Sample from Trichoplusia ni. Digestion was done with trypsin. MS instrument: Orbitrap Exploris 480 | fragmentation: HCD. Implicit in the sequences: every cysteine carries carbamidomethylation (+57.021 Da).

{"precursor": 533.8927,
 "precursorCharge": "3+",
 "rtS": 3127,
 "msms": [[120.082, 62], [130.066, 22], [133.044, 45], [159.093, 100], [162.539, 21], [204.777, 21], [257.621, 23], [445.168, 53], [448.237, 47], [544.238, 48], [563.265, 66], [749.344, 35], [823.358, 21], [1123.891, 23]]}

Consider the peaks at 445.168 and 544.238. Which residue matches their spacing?
A residue mass of 99.068, that of valine (V), matches the observed gap of 99.070.

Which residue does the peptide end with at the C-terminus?
Arginine, symbol R.

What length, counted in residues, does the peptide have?
The peptide has 11 residues.

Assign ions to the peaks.
120.082 -> F immonium | 133.044 -> a1+ | 159.093 -> W immonium | 445.168 -> b3+ | 448.237 -> y3+ | 544.238 -> b4+ | 563.265 -> y4+ | 749.344 -> y5+

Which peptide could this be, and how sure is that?
CFHVFCWDCLR (prob. 99%)

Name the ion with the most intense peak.
At m/z 159.093: W immonium, corresponding to the immonium ion of tryptophan.

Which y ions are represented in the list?
y3, y4 and y5.

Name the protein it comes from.
E3 ubiquitin protein ligase (LOC113491748, A0A7E5V8V6), residues 873 to 883.

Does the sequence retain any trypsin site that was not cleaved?
No missed sites.